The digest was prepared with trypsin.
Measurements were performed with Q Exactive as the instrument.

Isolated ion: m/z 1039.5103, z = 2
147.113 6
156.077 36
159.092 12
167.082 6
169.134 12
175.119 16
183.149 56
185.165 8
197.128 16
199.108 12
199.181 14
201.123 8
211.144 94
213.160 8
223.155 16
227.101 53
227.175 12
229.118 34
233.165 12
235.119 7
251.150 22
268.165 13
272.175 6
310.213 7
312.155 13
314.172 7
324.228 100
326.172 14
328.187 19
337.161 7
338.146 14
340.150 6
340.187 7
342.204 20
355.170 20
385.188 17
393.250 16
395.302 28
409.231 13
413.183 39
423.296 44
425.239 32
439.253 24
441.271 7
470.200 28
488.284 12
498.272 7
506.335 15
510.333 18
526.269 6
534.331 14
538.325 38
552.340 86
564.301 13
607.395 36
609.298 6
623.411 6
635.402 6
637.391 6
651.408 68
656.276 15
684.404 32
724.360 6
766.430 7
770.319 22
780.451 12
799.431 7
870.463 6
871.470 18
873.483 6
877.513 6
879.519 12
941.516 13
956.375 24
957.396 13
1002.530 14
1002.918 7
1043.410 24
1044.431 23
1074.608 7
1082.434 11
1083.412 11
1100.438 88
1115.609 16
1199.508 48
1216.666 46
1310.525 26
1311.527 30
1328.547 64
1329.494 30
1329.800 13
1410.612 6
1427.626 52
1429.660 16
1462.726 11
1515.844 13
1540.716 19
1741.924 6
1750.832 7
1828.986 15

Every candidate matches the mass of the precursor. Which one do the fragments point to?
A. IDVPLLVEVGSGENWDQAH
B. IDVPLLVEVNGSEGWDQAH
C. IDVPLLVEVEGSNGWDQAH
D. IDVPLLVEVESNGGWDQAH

IDVPLLVEVGSGENWDQAH, choice A. Matched b and y ions: 19 for A, 16 for B, 16 for C and 17 for D.

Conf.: 0.99
Annotation:
- 324.23: PLL internal
- 1100.44: y10
- 552.34: PLLVE internal
- 651.41: b6
- 1328.55: y12
- 1427.63: y13
- 1199.51: y11
- 423.30: VPLL internal
- 538.33: b5
- 156.08: y1
- 229.12: b2
- 425.24: b4
- 1311.53: y12-NH3
- 470.20: y4
- 1310.53: y12-H2O
- 1043.41: y9
- 956.38: y8
- 770.32: y6
- 355.17: y3
- 342.20: LVE internal
- 1540.72: y14
- 328.19: b3
- 656.28: y5
- 338.15: y3-NH3
- 312.16: DVP internal
- 879.52: b8
- 159.09: immonium W
- 1083.41: y10-NH3
- 1082.43: y10-H2O
- 201.12: a2
- 337.16: y3-H2O
- 310.21: VPL internal
- 441.27: LVEV internal
- 1750.83: y16
- 623.41: a6
- 1410.61: y13-NH3